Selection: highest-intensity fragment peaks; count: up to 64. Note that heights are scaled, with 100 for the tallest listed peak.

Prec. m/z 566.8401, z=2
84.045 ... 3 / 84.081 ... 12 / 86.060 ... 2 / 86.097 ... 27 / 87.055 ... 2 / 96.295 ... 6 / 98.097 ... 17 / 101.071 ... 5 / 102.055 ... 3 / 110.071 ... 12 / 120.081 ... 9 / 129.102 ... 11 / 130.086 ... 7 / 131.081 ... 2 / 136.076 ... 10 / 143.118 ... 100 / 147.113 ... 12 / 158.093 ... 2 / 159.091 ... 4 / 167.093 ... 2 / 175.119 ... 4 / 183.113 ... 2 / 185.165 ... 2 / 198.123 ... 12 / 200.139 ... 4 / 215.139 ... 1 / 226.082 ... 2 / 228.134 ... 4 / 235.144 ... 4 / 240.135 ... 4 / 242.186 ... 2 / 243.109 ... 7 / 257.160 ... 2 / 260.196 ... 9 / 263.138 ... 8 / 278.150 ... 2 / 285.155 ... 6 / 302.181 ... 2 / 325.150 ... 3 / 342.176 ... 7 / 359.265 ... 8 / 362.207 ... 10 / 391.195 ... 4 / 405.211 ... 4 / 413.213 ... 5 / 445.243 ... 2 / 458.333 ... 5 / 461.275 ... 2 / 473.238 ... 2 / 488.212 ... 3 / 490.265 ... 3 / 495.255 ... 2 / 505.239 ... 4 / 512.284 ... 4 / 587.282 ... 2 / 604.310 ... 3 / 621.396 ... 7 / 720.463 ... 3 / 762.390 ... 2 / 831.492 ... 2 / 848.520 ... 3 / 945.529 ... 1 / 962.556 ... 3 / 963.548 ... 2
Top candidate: (+57.02)-INQVYVVLK
Assignment confidence: fairly confident
Calculated monoisotopic mass: 1131.6652 Da
Precursor error: +0.4 ppm
Share of listed intensity explained: 73%
Species: Escherichia coli
Interpreted peaks: 84.045 imm. Q-NH3; 84.081 imm. K-NH3; 86.097 imm. L/I; 87.055 imm. N; 101.071 imm. Q; 129.102 y1-H2O; 130.086 y1-NH3; 136.076 imm. Y; 143.118 a1; 147.113 y1; 200.139 QV-CO internal; 228.134 QV internal; 235.144 VY-CO internal; 242.186 y2-H2O; 243.109 NQ internal; 257.160 a2; 260.196 y2; 263.138 VY internal; 285.155 b2; 342.176 NQV internal; 359.265 y3; 362.207 VYV internal; 391.195 QVY internal; 413.213 b3; 458.333 y4; 461.275 VYVV internal; 490.265 QVYV internal; 495.255 b4-NH3; 505.239 NQVY internal; 512.284 b4; 621.396 y5; 720.463 y6; 831.492 y7-NH3; 848.520 y7; 962.556 y8

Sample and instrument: Taxonomy: Escherichia coli. Proteolysis was carried out with trypsin. Acquired on Q Exactive with HCD.